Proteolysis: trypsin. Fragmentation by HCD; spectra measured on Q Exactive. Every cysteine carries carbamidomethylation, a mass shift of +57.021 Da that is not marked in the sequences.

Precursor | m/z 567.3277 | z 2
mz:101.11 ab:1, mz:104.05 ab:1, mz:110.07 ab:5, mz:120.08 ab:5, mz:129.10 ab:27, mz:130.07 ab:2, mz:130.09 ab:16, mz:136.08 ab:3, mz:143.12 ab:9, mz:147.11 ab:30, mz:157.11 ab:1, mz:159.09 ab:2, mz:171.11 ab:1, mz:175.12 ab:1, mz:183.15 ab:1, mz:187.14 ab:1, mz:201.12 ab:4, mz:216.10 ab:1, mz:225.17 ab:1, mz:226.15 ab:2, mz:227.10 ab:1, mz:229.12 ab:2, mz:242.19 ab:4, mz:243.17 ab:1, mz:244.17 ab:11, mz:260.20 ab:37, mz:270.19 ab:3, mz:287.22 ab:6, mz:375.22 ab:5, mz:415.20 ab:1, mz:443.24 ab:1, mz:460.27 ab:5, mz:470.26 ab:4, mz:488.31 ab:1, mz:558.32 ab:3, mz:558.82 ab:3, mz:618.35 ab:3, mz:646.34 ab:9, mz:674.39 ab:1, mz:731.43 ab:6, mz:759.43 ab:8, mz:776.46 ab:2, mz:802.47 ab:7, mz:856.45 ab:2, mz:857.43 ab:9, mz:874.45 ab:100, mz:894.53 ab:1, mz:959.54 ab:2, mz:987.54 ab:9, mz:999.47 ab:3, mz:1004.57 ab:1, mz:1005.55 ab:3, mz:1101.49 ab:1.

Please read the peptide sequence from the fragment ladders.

The neutral mass calculated from the precursor m/z 567.3277 and charge 2+ is 1132.641 Da.

y fragments, read from the C-terminus, starting with one water and one proton (19.018):
y1 147.11: +128.09 = K
y2 260.20: +113.09 = L/I
y3 375.22: +115.02 = D
y4 488.31: +113.09 = L/I
y5 674.39: +186.08 = W
Remaining mass between the last y ion and MH+: 459.26 = an open gap

b series, reading in from the N-terminus, initial value a proton (1.007):
b2 270.19: +269.18 = a gap, perhaps L/I + R
b3 460.27: +190.08 = W(+3.99)
b4 646.34: +186.07 = W
b5 759.43: +113.09 = L/I
b6 874.45: +115.02 = D
b7 987.54: +113.09 = L/I
Remaining mass between the last b ion and MH+ - H2O: 128.10 = K

Result: <269.18>W[Trp->Kynurenin]WLDLK, incomplete where a mass is shown. I and L are not distinguished.

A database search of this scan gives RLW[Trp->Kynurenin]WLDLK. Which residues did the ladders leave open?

269.18: RL, 269.185 by calculation
Calculated mass 1132.639 Da; observed 1132.641 Da.

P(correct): 90%
Peak labels:
* 874.45 = b6
* 260.20 = y2
* 147.11 = y1
* 129.10 = y1-H2O
* 130.09 = y1-NH3
* 857.43 = b6-NH3
* 646.34 = b4
* 987.54 = b7
* 759.43 = b5
* 731.43 = a5
* 375.22 = y3
* 460.27 = b3
* 242.19 = y2-H2O
* 201.12 = int(LD-CO)
* 618.35 = a4
* 558.82 = parent-NH3²⁺
* 558.32 = parent-H2O²⁺
* 270.19 = b2
* 229.12 = int(LD)
* 959.54 = a7
* 856.45 = b6-H2O
* 159.09 = immonium W
* 443.24 = b3-NH3
* 101.11 = immonium K
* 243.17 = y2-NH3
* 415.20 = int(WLD)
* 488.31 = y4
* 674.39 = y5